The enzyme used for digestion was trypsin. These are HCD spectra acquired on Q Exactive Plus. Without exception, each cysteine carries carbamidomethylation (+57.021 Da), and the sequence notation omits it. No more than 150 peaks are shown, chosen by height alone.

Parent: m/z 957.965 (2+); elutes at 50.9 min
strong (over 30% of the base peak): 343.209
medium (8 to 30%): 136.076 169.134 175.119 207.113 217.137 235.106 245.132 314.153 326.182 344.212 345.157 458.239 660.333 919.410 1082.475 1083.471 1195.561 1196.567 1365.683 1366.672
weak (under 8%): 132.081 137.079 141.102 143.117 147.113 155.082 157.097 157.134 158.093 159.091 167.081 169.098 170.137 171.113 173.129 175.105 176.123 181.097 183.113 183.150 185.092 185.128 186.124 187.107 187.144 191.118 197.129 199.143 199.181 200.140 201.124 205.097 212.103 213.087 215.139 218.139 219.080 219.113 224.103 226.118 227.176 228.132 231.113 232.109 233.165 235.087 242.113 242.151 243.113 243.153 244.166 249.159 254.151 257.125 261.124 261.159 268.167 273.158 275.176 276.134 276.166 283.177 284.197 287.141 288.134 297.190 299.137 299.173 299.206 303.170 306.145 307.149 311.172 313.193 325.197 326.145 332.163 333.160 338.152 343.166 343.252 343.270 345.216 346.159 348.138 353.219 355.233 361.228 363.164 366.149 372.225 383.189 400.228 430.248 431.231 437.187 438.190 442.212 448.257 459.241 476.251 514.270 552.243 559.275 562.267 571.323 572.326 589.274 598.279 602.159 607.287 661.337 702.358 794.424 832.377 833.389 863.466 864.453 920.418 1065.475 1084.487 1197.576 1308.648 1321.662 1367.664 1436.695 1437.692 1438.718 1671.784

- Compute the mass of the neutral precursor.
  Mass (neutral) 1913.915 Da, computed as (m/z − 1.00728) × 2.

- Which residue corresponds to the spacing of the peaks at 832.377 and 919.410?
  Observed difference: 87.033. Matching residue: serine (S). Residue mass: 87.032.

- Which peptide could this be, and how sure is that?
  LMSFAGLLYSGDTTDPAR, almost certain

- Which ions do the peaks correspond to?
  175.119 y1, 343.209 y3, 458.239 y4, 559.275 y5, 660.333 y6, 832.377 y8, 919.410 y9, 1082.475 y10, 1195.561 y11, 598.279 y11++, 1308.648 y12, 1365.683 y13, 1436.695 y14, 245.132 b2, 332.163 b3, 607.287 b6, 158.093 y1-NH3, 325.197 y3-H2O, 326.182 y3-NH3, 314.153 b3-H2O, 589.274 b6-H2O, 702.358 b7-H2O, 217.137 a2, 141.102 int(PA-CO), 143.117 int(GL-CO), 169.098 int(PA), 171.113 int(GL), 185.092 int(DP-CO), 191.118 int(FA-CO), 199.181 int(LL-CO), 207.113 int(SF-CO), 213.087 int(DP), 219.080 int(MS), 219.113 int(FA), 227.176 int(LL), 235.106 int(SF), 242.151 int(AGL), 276.134 int(FAG), 284.197 int(GLL), 288.134 int(SFA-H2O), 306.145 int(SFA), 348.138 int(MSF-H2O), 355.233 int(AGLL), 363.164 int(SFAG), 366.149 int(MSF), 437.187 int(MSFA), 136.076 immonium Y, 137.079 immonium Y 13C, 176.123 y1 13C, 218.139 a2 13C, 243.153 int(AGL) 13C, 307.149 int(SFA) 13C, 344.212 y3 13C, 345.216 y3 13C2, 459.241 y4 13C, 661.337 y6 13C, 920.418 y9 13C, 1083.471 y10 13C, 1196.567 y11 13C, 1197.576 y11 13C2, 1437.692 y14 13C

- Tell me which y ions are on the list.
  y1, y3, y4, y5, y6, y8, y9, y10, y11, y12, y13 and y14.

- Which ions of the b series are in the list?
  b2, b3 and b6.

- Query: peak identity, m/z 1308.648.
  That's y12 at m/z 1308.648, in other words the last 12 residues (LLYSGDTTDPAR), charge 1+.